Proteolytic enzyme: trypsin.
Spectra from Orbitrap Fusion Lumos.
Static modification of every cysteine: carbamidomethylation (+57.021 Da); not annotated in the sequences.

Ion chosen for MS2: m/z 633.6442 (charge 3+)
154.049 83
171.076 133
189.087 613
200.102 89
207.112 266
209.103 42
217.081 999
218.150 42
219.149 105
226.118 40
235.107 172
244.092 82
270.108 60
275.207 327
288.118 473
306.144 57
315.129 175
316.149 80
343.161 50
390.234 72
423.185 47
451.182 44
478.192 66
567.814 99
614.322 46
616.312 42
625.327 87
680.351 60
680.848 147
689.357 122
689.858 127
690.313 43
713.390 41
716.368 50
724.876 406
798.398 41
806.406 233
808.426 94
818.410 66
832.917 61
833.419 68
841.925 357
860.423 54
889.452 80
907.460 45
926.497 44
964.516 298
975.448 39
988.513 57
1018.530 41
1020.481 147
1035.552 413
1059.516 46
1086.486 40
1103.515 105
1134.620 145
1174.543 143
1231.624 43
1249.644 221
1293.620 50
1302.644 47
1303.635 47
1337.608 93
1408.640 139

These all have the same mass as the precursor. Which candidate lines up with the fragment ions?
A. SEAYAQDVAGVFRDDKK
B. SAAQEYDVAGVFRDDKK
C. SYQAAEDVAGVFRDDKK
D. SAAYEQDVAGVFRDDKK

The answer is A. Matching the b and y ions to the spectrum gives 16 for A, 9 for B, 10 for C and 10 for D.

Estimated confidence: almost certain, 99%
Identified fragments: 189.087 a2, 200.102 internal AQ, 207.112 internal AY-CO, 217.081 b2, 235.107 internal AY, 244.092 internal QD, 270.108 b3-H2O, 275.207 y2, 288.118 b3, 306.144 internal AYA, 315.129 internal AQD, 343.161 internal QDV, 390.234 y3, 423.185 a4, 451.182 b4, 478.192 internal YAQD, 567.814 y10^2, 625.327 y11^2, 680.351 y12-H2O^2, 680.848 y12-NH3^2, 689.357 y12^2, 689.858 y12^2+i, 716.368 y13-NH3^2, 724.876 y13^2, 806.406 y14^2, 808.426 y6, 832.917 y15-H2O^2, 833.419 y15-NH3^2, 841.925 y15^2, 964.516 y8, 1018.530 y9-NH3, 1035.552 y9, 1134.620 y10, 1249.644 y11